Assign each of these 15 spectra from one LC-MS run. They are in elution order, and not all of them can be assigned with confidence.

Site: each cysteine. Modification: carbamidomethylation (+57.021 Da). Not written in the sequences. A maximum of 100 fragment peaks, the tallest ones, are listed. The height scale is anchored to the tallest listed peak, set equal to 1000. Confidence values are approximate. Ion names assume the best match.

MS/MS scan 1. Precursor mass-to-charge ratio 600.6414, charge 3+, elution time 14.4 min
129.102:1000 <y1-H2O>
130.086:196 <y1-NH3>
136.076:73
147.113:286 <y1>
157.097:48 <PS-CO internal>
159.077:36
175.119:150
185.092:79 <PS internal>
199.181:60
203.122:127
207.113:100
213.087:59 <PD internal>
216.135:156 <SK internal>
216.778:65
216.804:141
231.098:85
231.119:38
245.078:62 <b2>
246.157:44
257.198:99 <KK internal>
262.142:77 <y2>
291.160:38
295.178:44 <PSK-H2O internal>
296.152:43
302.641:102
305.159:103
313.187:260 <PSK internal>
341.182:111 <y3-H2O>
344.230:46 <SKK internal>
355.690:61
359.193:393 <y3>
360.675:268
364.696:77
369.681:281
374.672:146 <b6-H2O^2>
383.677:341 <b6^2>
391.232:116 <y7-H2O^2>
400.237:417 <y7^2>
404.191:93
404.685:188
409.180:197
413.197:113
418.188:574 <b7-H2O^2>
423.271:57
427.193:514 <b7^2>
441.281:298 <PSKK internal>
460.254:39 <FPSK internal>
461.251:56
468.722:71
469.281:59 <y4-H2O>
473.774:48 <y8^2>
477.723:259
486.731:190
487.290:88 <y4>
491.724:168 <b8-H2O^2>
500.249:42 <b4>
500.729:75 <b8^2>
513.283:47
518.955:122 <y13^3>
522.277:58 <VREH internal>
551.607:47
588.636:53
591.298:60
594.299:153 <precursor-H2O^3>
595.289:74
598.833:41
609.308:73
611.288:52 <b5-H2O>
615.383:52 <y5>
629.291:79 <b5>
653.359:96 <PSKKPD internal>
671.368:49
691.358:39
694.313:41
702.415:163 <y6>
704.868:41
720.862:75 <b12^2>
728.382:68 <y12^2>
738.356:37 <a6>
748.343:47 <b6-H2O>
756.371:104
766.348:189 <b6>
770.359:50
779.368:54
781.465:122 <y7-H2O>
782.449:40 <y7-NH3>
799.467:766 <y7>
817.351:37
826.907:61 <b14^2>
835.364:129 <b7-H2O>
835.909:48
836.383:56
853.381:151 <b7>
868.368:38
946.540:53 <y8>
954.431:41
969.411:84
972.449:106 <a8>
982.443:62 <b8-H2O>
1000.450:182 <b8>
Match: EDVREHSFPSKKPDK isolated at M+1
Chance of being right: 99%
Lower-ranked matches: none
Modified residues: none
Monoisotopic mass: 1797.9010 Da
Share of listed intensity explained: 67%

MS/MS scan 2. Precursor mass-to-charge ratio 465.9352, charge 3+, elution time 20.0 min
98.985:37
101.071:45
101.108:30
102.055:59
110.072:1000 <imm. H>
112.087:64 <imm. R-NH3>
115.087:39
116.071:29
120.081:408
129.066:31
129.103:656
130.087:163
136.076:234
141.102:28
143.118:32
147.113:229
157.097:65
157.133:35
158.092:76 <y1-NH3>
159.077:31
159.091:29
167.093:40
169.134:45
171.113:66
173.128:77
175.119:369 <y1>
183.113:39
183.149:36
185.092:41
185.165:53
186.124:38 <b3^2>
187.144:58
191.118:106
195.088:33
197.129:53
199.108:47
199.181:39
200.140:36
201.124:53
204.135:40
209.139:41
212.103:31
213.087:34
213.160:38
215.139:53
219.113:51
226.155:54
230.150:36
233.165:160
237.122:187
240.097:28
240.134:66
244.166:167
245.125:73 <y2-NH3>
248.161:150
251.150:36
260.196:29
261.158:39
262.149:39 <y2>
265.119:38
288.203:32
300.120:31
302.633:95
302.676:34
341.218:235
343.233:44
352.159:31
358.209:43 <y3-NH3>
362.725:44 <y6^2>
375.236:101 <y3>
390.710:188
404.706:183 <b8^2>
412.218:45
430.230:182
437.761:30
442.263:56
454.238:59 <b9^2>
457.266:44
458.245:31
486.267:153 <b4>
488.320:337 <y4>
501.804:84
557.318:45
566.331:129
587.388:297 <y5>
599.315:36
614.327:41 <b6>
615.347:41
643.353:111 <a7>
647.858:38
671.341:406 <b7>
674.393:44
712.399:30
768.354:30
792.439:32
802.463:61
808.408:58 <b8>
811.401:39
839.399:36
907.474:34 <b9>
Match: RITDAGGHVILSR isolated at M+1
Chance of being right: 99%
Lower-ranked matches: none
Modified residues: none
Monoisotopic mass: 1393.7790 Da
Share of listed intensity explained: 37%

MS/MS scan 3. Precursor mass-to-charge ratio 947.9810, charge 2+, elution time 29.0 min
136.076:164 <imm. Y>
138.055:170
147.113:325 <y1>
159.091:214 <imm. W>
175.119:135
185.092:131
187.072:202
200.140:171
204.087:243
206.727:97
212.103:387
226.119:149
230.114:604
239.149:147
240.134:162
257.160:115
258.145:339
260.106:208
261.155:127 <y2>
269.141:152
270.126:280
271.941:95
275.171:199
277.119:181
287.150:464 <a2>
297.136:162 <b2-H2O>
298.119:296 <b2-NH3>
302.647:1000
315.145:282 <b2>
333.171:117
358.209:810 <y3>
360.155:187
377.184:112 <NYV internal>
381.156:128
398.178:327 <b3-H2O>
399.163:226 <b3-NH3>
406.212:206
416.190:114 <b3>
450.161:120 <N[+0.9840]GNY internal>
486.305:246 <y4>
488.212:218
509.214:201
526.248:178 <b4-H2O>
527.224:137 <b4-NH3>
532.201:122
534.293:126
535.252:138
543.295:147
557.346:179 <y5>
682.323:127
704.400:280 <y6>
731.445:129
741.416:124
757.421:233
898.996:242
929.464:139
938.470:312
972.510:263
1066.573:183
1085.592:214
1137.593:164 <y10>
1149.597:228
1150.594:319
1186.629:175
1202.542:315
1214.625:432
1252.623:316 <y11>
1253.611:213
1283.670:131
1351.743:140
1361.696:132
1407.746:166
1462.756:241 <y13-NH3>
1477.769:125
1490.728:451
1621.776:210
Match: QWTQVN[+0.9840]GNYVFAKPNK
Chance of being right: 90%
Lower-ranked matches: none
Modified residues: deamidation on N6
Monoisotopic mass: 1893.9373 Da
Mass error: +5.3 ppm
Share of listed intensity explained: 32%

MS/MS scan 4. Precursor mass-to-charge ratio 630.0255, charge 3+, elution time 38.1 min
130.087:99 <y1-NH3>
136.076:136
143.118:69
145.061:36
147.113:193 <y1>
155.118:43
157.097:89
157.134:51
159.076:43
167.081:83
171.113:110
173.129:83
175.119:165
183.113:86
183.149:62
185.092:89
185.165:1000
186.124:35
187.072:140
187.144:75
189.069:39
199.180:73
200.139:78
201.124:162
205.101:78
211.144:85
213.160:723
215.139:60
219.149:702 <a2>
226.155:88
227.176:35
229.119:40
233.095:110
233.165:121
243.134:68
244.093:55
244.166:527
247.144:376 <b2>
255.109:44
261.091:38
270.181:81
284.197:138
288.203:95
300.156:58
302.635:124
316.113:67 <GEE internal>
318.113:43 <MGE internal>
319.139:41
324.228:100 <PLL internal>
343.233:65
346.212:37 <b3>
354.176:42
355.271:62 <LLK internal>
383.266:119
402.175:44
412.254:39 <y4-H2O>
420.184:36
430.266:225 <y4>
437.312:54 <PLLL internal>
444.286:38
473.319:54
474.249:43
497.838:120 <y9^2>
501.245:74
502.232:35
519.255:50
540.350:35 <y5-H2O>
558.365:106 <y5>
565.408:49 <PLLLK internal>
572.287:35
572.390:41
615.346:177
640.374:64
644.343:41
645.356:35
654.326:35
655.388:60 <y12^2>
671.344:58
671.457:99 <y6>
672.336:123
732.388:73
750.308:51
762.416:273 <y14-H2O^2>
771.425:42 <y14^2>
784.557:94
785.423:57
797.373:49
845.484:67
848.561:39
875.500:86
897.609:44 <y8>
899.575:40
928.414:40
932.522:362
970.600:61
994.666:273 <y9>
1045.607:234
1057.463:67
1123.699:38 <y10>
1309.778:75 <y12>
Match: FVVTMGEEPLLLKPSVK isolated at M+1
Chance of being right: 99%
Lower-ranked matches: none
Modified residues: none
Monoisotopic mass: 1886.0587 Da
Share of listed intensity explained: 29%

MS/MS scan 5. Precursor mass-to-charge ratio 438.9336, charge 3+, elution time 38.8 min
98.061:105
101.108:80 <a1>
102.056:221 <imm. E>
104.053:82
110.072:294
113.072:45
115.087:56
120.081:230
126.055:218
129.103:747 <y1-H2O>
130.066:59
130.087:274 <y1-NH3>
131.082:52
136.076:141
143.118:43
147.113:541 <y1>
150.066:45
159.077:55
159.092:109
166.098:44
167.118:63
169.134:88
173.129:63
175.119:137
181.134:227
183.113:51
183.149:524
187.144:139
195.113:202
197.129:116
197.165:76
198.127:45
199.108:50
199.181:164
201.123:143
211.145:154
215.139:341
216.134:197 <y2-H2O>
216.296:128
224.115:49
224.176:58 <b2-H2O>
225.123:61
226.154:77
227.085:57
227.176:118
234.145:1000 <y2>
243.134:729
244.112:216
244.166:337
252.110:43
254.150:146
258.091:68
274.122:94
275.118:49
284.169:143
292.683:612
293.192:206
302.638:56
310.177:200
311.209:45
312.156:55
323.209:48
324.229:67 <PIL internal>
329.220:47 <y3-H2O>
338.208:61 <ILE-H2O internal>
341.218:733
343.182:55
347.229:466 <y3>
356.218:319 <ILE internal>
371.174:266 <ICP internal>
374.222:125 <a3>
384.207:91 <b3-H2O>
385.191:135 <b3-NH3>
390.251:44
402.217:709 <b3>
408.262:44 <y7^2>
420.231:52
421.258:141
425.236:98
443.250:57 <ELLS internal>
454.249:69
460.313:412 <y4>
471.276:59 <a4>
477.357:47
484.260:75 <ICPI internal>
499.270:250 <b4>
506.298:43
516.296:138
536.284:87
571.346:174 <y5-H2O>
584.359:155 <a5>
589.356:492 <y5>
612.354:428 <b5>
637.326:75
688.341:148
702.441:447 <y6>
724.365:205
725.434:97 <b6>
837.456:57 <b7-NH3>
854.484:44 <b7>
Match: KICPILELLSK isolated at M+1
Chance of being right: 99%
Lower-ranked matches: none
Modified residues: only the fixed ones
Monoisotopic mass: 1312.7788 Da
Share of listed intensity explained: 46%

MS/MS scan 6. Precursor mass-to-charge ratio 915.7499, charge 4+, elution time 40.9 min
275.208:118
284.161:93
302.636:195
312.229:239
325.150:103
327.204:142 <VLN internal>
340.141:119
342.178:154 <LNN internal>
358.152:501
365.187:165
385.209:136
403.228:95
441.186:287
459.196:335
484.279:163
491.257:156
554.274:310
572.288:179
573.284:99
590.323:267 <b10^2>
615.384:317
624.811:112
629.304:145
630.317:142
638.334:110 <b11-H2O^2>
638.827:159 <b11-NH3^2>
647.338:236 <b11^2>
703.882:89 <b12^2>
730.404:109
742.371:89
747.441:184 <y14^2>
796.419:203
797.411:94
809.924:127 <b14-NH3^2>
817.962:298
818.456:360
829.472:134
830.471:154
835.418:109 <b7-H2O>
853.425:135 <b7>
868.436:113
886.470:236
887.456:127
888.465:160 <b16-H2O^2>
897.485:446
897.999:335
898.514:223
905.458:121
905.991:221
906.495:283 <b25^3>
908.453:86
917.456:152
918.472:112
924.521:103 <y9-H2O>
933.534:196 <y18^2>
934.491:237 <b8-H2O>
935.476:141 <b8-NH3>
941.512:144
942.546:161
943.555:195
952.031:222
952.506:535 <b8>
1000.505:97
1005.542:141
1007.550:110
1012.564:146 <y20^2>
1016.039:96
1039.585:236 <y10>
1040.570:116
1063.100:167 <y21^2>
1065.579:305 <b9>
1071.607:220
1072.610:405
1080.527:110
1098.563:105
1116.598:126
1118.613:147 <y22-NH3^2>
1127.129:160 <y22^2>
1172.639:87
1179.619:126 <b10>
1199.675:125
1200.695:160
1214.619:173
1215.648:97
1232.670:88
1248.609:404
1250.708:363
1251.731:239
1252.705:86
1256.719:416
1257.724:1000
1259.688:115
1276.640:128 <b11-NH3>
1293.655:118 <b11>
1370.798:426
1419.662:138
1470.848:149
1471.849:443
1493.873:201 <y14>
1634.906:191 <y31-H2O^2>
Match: QLMHLETVLNNIQTSAASTIPTKKPQAASLLDPK isolated at M+1
Chance of being right: 85%
Lower-ranked matches: anything else (prob. 15%)
Modified residues: none
Monoisotopic mass: 3657.9764 Da
Share of listed intensity explained: 27%

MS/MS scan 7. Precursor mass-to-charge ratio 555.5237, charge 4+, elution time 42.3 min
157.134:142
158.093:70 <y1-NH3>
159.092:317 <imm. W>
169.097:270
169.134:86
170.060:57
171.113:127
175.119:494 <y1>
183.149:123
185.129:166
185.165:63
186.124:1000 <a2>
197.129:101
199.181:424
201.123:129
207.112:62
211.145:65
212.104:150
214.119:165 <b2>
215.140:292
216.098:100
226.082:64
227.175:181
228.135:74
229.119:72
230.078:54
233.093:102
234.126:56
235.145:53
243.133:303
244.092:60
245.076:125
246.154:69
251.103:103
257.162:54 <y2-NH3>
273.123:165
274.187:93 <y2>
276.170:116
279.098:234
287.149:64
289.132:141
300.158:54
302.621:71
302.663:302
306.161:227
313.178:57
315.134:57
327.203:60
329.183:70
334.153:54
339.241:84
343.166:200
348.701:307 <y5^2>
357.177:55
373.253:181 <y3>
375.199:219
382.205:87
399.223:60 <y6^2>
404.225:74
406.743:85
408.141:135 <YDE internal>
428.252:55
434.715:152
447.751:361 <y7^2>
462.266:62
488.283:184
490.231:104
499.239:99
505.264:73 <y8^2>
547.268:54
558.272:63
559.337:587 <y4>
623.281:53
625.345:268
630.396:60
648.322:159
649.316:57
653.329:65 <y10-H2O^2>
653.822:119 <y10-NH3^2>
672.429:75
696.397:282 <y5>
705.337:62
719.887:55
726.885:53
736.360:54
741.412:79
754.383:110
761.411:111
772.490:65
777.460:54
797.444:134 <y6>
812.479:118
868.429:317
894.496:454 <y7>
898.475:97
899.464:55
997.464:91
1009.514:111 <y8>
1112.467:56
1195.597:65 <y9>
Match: NVYDEFKQWDPTHWVVR
Chance of being right: 99%
Lower-ranked matches: none
Modified residues: none
Monoisotopic mass: 2218.0596 Da
Mass error: +2.7 ppm
Share of listed intensity explained: 36%

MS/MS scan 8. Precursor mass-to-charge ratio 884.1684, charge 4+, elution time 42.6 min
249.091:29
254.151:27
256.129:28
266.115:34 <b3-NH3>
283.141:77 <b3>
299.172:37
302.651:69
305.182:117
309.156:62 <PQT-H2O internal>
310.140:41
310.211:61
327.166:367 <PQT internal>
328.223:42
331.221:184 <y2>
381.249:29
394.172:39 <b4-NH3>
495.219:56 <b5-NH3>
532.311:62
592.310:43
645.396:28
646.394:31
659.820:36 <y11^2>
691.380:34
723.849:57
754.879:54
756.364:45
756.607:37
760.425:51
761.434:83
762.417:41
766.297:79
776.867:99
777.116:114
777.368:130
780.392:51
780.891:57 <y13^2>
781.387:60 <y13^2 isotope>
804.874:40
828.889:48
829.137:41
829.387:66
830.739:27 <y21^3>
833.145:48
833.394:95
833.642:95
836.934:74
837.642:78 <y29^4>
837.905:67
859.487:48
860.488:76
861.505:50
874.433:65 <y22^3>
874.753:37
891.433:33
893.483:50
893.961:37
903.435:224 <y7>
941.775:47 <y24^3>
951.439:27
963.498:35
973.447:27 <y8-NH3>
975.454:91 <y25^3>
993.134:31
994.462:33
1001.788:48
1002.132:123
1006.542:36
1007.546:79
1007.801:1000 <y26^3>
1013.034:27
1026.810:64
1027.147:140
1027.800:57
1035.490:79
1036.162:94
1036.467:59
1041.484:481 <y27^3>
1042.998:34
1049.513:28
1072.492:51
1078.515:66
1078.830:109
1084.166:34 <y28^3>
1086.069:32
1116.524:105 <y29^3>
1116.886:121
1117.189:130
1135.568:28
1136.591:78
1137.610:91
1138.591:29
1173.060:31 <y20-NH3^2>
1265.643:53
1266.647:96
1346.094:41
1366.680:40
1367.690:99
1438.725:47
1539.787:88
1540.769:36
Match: ANPQTPTDSMQMSALRNEIENLTSQAEEDRR isolated at M+1
Chance of being right: 85%
Lower-ranked matches: anything else (prob. 15%)
Modified residues: none
Monoisotopic mass: 3531.6318 Da
Share of listed intensity explained: 41%

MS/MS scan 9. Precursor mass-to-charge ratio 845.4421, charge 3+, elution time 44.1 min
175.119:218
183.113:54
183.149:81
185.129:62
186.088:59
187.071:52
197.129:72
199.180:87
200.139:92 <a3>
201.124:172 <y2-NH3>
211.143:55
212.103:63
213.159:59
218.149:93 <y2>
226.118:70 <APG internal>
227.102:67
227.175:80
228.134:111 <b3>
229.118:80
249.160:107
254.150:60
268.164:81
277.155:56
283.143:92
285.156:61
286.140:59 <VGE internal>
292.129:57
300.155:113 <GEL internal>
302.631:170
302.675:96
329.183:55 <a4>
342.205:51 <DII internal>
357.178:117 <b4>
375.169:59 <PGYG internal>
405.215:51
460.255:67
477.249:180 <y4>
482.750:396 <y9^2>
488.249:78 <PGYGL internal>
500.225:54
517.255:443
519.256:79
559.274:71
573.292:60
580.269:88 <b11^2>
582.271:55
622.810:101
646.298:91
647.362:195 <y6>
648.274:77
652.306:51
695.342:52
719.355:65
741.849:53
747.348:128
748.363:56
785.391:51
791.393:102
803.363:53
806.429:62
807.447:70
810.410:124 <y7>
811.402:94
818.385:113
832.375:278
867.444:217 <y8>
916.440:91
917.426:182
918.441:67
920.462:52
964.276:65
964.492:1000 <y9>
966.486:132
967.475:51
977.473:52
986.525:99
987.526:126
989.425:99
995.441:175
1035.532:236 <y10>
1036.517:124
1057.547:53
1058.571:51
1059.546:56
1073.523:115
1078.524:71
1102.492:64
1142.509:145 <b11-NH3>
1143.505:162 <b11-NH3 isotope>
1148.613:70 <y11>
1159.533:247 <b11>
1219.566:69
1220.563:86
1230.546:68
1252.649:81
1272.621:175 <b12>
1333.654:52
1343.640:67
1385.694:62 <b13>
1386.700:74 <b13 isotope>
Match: AVGELMEDAKDIIIAPGYGLCVAK isolated at M+1
Chance of being right: 99%
Lower-ranked matches: none
Modified residues: only the fixed ones
Monoisotopic mass: 2532.2968 Da
Share of listed intensity explained: 41%

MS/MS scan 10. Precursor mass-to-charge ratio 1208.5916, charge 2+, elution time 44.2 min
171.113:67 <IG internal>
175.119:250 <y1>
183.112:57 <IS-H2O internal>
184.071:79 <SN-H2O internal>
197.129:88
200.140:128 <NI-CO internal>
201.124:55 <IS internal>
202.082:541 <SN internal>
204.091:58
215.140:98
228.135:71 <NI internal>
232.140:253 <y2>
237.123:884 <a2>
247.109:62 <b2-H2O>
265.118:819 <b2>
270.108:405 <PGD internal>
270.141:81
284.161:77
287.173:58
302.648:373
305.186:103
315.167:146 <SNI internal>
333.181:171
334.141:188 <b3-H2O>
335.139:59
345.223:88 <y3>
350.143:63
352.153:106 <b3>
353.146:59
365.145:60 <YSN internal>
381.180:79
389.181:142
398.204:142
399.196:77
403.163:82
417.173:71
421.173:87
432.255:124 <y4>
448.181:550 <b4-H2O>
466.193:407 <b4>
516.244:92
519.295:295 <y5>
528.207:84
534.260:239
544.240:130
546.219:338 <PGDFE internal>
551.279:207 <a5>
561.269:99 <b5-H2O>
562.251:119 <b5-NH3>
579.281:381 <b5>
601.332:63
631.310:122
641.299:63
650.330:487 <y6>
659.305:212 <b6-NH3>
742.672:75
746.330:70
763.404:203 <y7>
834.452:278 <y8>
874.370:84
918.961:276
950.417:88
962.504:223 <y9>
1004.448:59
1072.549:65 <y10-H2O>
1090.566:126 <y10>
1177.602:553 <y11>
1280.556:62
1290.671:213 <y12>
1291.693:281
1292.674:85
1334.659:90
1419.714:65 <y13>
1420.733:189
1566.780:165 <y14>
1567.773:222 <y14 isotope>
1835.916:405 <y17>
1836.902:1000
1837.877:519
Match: TYSNIPGDFEISQQAIMSSIGR isolated at M+2
Chance of being right: 99%
Lower-ranked matches: none
Modified residues: none
Monoisotopic mass: 2413.1584 Da
Share of listed intensity explained: 64%

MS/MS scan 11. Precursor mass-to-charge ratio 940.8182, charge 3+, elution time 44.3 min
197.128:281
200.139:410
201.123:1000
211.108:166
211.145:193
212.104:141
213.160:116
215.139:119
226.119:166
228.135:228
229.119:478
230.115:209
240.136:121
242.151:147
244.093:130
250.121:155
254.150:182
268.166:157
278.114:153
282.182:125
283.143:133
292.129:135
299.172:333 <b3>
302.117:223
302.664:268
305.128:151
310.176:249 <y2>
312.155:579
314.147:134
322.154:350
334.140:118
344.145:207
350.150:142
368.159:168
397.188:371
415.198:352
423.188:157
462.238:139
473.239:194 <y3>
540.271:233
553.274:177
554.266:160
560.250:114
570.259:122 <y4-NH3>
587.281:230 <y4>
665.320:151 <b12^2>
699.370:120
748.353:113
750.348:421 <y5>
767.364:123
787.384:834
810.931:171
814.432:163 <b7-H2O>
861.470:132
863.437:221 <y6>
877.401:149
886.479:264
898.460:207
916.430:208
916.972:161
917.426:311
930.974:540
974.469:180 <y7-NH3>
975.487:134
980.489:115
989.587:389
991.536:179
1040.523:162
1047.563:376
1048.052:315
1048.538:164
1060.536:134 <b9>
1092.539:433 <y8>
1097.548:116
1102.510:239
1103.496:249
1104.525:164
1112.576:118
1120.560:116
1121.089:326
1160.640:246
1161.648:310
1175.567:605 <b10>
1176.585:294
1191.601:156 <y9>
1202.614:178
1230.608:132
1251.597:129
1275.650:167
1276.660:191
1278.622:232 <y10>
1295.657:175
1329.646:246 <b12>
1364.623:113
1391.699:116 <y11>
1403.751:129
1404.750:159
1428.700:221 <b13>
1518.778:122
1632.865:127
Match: GQIEFTRLDDPGVLSVTQIYNYYK isolated at M+1
Chance of being right: 99%
Lower-ranked matches: none
Modified residues: none
Monoisotopic mass: 2818.4178 Da
Share of listed intensity explained: 20%

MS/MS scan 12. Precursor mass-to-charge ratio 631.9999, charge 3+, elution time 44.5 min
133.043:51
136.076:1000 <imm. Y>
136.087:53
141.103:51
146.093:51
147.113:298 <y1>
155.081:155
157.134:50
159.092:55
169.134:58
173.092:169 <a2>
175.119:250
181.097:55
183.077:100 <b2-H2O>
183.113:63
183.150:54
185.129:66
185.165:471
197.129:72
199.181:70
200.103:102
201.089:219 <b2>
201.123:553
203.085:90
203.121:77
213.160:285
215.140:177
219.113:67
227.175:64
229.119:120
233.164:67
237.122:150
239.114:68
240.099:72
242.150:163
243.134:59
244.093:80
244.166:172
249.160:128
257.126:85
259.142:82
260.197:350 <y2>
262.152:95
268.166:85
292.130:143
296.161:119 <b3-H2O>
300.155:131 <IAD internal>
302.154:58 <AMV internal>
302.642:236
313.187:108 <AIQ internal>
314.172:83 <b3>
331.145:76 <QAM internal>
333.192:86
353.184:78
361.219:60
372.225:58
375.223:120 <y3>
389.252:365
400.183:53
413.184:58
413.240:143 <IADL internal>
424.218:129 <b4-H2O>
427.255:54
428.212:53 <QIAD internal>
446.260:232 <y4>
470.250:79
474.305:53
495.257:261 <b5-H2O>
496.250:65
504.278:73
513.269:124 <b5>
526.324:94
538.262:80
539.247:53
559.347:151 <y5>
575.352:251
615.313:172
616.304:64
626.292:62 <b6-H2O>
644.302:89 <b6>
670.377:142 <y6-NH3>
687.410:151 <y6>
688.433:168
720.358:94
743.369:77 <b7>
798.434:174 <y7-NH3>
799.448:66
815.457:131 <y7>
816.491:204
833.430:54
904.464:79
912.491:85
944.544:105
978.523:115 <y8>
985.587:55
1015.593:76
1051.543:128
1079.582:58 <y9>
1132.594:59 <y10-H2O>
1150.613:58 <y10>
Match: EAIQAMVATYQQIADLK isolated at M+1
Chance of being right: 99%
Lower-ranked matches: none
Modified residues: none
Monoisotopic mass: 1891.9713 Da
Share of listed intensity explained: 39%

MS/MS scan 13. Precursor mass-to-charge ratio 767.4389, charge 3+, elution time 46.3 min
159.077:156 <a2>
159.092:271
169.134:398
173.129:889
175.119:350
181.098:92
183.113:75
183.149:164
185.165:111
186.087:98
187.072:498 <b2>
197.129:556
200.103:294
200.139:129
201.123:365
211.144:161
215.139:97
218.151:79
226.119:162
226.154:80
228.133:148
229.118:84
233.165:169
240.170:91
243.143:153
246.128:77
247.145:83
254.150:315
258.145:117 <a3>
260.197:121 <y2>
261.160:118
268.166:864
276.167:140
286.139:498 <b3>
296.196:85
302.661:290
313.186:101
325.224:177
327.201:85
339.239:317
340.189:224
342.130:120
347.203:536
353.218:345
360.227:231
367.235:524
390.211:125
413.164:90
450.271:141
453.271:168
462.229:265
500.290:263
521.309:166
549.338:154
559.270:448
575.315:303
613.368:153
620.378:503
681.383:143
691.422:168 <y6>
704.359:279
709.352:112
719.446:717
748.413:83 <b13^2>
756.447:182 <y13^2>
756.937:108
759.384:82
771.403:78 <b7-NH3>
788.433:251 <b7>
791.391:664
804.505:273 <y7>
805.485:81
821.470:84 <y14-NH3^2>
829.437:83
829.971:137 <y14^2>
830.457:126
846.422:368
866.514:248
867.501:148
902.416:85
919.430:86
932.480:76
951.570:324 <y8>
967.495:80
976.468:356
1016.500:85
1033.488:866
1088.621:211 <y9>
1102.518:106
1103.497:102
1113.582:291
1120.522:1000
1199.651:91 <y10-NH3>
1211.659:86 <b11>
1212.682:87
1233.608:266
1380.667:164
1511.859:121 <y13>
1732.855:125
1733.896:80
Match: GEVLNKFPVVQHFLFGNLLK isolated at M+1
Chance of being right: 90%
Lower-ranked matches: none
Modified residues: none
Monoisotopic mass: 2298.2889 Da
Share of listed intensity explained: 15%

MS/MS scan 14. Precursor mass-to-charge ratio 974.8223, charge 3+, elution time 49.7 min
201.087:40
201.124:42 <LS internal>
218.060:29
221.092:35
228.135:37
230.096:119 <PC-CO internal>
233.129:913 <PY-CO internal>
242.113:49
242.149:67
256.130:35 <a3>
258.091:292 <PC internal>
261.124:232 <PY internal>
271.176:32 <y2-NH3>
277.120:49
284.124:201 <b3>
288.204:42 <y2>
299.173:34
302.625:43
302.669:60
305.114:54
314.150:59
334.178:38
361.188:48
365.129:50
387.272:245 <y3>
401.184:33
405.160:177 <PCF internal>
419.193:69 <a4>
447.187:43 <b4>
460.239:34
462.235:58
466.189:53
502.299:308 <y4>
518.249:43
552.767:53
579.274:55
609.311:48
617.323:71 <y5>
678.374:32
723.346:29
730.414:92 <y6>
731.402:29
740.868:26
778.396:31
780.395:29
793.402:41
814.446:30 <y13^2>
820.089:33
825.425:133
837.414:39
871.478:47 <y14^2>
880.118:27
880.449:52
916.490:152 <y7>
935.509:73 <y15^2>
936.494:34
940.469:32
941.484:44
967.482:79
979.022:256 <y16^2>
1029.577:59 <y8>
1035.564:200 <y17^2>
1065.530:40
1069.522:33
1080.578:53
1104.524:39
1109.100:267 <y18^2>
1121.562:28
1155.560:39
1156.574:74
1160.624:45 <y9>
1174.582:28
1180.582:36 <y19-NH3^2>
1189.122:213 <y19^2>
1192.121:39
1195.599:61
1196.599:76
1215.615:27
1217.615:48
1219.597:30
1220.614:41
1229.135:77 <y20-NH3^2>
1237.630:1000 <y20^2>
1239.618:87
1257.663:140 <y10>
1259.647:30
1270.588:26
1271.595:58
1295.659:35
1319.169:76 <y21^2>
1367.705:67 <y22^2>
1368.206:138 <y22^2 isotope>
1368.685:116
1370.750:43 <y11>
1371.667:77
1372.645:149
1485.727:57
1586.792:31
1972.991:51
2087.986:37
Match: GEPYPCFLSQNTRLPMIWIDDVIR isolated at M+2
Chance of being right: 99%
Lower-ranked matches: none
Modified residues: only the fixed ones
Monoisotopic mass: 2919.4412 Da
Share of listed intensity explained: 65%

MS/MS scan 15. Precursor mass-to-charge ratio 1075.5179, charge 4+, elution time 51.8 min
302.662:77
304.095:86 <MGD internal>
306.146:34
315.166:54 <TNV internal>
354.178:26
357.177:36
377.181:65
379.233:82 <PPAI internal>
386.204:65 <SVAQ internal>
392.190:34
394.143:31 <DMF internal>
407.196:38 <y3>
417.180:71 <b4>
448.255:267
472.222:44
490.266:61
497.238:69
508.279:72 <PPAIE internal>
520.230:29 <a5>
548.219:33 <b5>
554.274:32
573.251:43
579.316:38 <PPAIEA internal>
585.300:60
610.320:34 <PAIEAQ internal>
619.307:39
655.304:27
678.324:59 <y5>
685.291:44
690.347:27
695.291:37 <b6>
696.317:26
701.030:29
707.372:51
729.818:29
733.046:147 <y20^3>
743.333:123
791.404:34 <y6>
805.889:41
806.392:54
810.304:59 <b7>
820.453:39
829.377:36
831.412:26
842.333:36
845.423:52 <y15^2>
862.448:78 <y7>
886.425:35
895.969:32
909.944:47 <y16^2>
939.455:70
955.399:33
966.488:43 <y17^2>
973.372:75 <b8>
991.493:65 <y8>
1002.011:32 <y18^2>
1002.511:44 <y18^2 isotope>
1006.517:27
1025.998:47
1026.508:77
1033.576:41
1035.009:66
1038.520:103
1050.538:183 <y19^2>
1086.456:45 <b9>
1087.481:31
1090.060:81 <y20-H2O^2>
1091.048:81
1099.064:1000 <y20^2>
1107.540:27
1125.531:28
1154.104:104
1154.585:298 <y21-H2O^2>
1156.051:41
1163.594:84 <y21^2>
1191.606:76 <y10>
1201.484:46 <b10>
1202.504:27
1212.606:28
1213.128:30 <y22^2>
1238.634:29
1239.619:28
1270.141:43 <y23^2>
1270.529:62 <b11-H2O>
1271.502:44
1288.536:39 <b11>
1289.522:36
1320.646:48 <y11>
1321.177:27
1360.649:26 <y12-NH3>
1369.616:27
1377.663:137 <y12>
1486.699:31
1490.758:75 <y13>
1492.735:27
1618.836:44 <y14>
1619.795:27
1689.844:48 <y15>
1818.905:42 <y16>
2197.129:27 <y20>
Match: LMGDMFDYLDSVAQATNVQ[+0.9840]PPAIEAQLGESIEALRDMEK isolated at M+2
Chance of being right: 50%
Lower-ranked matches: LMGDMFDYLDSVAQATN[+0.9840]VQPPAIEAQLGESIEALRDMEK isolated at M+2 (prob. 35%); LMGDMFDYLDSVAQATNVQPPAIEAQLGESIEALRDMEK isolated at M+3 (prob. 5%)
The 1 Da shift has two readings: isotope or deamidation.

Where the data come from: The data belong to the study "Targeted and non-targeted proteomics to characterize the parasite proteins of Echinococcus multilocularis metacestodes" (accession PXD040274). The origin of the sample is Echinococcus multilocularis. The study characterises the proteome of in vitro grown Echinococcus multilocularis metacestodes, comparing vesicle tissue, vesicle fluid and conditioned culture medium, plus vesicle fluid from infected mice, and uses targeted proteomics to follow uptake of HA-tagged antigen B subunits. Sample details: material: metacestode vesicle tissue; method: nanoLC C18, Q Exactive, data-dependent label-free. The peptides result from digestion with trypsin. The data were collected using HCD fragmentation.